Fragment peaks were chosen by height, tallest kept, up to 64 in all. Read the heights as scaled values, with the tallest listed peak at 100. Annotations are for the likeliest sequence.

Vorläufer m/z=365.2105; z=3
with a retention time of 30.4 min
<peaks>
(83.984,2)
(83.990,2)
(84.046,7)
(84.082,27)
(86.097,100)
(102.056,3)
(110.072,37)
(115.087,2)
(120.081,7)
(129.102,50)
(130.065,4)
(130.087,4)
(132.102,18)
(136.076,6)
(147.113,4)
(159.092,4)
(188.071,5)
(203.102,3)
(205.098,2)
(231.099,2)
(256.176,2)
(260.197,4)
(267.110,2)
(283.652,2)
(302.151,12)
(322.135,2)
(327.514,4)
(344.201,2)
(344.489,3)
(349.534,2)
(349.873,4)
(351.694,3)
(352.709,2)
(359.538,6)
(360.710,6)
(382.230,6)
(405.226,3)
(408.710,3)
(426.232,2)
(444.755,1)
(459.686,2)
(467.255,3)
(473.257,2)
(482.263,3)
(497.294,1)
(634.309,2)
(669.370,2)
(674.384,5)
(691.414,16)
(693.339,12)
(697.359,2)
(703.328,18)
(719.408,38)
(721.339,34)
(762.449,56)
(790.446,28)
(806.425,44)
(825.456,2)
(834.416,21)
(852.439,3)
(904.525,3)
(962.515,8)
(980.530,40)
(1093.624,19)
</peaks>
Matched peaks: 84.046 = imm E-H2O, 84.082 = imm K-NH3, 86.097 = imm L/I, 102.056 = imm E, 110.072 = imm H, 132.102 = y1+, 203.102 = b3-H2O++, 260.197 = y2+, 267.110 = b2+, 359.538 = parent-NH3+++, 408.710 = b7-H2O++, 634.309 = b5+, 703.328 = b6-H2O+, 721.339 = b6+, 806.425 = a7+, 834.416 = b7+, 962.515 = b8+
Call: HERPNSIKI, probable, 95%
Mods: none; Cleavages seen: 5 of 8; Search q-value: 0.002; Protein: Sacsin (SACS, Q9NZJ4); Residues: 343-351

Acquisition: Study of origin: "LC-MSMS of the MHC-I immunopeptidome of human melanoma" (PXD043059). The sample was obtained from Homo sapiens. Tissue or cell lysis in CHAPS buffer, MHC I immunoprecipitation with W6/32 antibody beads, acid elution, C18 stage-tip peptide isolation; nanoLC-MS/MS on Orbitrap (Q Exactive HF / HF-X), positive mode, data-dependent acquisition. Recorded for this sample: extract: MHC class I immunoprecipitated peptides. No enzymatic digestion preceded the measurement of these peptides.